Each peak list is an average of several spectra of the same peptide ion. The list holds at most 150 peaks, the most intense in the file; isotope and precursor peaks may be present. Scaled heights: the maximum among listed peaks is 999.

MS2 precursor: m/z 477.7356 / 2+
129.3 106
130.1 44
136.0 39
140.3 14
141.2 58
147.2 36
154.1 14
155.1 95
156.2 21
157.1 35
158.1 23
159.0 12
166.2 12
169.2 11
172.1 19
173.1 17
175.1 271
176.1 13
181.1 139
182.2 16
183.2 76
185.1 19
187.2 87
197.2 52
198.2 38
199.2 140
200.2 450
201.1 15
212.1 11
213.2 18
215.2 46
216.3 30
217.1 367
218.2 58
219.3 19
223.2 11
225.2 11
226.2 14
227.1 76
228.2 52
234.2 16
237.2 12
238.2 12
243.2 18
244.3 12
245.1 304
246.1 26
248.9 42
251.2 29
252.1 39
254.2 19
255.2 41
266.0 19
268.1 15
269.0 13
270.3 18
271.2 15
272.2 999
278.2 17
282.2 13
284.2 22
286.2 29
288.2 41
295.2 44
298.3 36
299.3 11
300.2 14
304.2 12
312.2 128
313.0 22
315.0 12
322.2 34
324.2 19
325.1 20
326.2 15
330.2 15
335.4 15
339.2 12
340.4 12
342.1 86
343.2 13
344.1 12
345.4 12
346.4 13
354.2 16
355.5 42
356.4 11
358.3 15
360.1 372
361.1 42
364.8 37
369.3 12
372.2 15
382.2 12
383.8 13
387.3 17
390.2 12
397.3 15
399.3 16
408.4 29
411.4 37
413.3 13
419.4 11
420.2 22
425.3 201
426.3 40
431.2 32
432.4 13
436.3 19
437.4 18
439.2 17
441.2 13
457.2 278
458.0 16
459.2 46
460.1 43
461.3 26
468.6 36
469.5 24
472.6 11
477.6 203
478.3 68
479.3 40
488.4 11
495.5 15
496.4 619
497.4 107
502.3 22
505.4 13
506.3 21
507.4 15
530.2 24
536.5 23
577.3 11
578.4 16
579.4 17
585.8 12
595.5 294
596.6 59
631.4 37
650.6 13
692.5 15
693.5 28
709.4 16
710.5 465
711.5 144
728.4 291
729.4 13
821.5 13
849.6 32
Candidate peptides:
- DEDVALHR (confidence 0.99)
Modified residues: none
Share of listed intensity explained: 41%
Annotation: 175.1 y1, 217.1 a2, 227.1 b2-18, 245.1 b2, 295.2 y2-17, 312.2 y2, 342.1 b3-18, 360.1 b3, 361.1 b3 isotope, 425.3 y3, 426.3 y3 isotope, 431.2 a4, 459.2 b4, 496.4 y4, 497.4 y4 isotope, 530.2 b5, 595.5 y5, 596.6 y5 isotope, 710.5 y6, 711.5 y6 isotope

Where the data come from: The analysed material came from Zea mays. The fragments were produced by HCD. Low-resolution MS/MS; allow 0.5 m/z on fragment masses.